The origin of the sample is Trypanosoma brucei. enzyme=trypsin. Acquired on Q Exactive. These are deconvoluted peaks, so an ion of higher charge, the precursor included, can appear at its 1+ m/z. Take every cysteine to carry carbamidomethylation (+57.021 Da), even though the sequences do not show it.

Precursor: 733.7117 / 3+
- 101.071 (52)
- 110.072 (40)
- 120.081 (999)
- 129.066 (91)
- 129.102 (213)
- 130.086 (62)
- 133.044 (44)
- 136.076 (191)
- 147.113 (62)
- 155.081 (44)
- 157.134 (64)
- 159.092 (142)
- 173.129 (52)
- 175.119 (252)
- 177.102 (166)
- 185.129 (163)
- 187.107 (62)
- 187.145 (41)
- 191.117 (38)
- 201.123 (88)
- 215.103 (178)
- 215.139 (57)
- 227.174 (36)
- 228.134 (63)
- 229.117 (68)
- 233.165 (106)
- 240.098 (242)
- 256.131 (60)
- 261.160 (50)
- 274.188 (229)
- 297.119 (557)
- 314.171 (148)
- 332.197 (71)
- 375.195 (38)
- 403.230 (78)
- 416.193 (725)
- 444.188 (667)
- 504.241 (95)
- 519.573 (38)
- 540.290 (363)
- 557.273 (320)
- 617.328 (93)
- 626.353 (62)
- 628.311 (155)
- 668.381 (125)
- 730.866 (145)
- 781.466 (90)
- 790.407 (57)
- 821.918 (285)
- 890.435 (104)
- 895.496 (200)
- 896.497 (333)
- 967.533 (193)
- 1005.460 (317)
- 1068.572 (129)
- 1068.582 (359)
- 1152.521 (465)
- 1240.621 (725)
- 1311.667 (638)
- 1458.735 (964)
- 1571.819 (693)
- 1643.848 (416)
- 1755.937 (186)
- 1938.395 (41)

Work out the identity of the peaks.
m/z 175.119: y1
m/z 274.188: y2
m/z 403.230: y3
m/z 540.290: y4
m/z 668.381: y5
m/z 781.466: y6
m/z 967.533: y8
m/z 1068.582: y9
m/z 1240.621: y11
m/z 1311.667: y12
m/z 1458.735: y13
m/z 1571.819: y14
m/z 1755.937: y16
m/z 240.098: b2
m/z 297.119: b3
m/z 444.188: b4
m/z 557.273: b5
m/z 628.311: b6
m/z 890.435: b17-17(2+)
m/z 416.193: a4
m/z 129.066: int. AG
m/z 157.134: int. LA-28
m/z 185.129: int. LA
m/z 201.123: int. EV-28
m/z 229.117: int. EV
m/z 233.165: int. FL-28
m/z 261.160: int. FL
m/z 332.197: int. FLA
m/z 101.071: Imm-Q
m/z 110.072: Imm-H
m/z 120.081: Imm-F

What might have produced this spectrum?
[Gln->pyro-Glu]-QQGFLALFAGDTGEIKHEVR
Confidence: very high, 99%